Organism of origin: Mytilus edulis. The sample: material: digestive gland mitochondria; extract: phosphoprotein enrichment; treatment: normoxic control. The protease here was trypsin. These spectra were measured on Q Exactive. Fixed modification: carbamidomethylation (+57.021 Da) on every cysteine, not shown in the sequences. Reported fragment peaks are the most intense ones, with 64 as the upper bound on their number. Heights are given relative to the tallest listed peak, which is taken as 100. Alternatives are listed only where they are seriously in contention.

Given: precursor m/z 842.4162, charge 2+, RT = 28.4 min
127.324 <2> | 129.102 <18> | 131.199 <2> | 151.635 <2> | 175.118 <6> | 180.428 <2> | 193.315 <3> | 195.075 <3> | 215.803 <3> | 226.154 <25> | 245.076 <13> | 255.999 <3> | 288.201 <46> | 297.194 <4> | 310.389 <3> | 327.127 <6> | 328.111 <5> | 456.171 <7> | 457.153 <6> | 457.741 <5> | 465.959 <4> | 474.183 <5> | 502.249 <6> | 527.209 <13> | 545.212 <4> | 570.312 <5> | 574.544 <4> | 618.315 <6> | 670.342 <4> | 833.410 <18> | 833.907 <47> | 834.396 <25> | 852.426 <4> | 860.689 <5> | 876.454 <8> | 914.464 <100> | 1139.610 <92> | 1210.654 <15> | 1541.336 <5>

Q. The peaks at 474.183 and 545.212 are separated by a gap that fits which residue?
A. A gap of 71.029 fits alanine (A), residue mass 71.037.

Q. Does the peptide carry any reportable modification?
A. None to report.

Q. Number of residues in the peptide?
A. Number of residues: 15.

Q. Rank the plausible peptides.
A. QTDEAPKPAQSQDLR, 99%

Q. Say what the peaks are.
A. 175.118 -> y1; 288.201 -> y2; 618.315 -> y5; 914.464 -> y8; 457.741 -> y8^2+; 1139.610 -> y10; 570.312 -> y10^2+; 1210.654 -> y11; 670.342 -> y12^2+; 474.183 -> b4; 545.212 -> b5; 327.127 -> b3-H2O; 328.111 -> b3-NH3; 456.171 -> b4-H2O; 457.153 -> b4-NH3; 527.209 -> b5-H2O; 833.410 -> prec-H2O^2+; 833.907 -> prec-NH3^2+; 226.154 -> PK internal; 245.076 -> DE internal

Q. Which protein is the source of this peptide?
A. DYNC1I (MEDL_37936, A0A8S3T6Y6), residues 33 to 47; the same sequence is also encoded elsewhere (other genes: 1).

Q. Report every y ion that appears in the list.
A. y1, y2, y5, y8, y10, y11 and y12.

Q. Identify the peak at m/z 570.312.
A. m/z 570.312 corresponds to y10^2+, i.e. the last 10 residues (PKPAQSQDLR), charge 2+.